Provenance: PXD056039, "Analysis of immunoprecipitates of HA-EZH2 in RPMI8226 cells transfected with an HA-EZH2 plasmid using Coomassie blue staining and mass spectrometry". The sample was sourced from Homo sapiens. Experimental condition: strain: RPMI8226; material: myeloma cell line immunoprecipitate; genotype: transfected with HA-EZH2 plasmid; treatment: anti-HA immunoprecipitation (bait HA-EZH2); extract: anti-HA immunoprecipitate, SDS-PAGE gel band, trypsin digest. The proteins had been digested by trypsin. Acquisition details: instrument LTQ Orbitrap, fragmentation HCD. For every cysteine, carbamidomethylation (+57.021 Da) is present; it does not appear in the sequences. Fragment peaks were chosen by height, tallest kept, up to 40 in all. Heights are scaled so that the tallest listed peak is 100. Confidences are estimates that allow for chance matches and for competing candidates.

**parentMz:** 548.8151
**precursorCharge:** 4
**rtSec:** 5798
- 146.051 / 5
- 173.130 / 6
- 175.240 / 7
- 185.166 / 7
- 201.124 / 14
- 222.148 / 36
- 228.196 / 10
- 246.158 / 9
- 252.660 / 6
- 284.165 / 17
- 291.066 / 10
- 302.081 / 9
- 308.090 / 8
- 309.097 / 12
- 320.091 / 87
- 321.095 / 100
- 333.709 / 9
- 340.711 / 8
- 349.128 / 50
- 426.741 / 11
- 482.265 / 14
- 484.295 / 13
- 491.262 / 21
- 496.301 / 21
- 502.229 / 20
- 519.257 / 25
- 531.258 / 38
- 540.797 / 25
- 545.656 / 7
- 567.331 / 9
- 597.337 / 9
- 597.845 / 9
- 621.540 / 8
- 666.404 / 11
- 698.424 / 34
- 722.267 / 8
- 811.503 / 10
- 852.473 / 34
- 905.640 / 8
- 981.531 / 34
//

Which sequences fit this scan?
KAANVTLLTSLVEGEAVHLAR
Probability correct: 99%

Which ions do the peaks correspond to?
y8 (852.473) | b7 (698.424) | y9 (981.531) | y10++ (540.797) | y4 (496.301) | y9++ (491.262) | b6-H2O++ (284.165) | b5 (484.295) | y6 (666.404) | y8++ (426.741) | b8 (811.503) | y2 (246.158) | b6-H2O (567.331) | y6++ (333.709) | y11++ (597.337) | b7-H2O++ (340.711)

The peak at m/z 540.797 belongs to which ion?
The peak at m/z 540.797 is y10++: the last 10 residues (VEGEAVHLAR), charge 2+.

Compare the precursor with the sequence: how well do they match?
Error in ppm: -0.5 (calculated m/z 548.8154).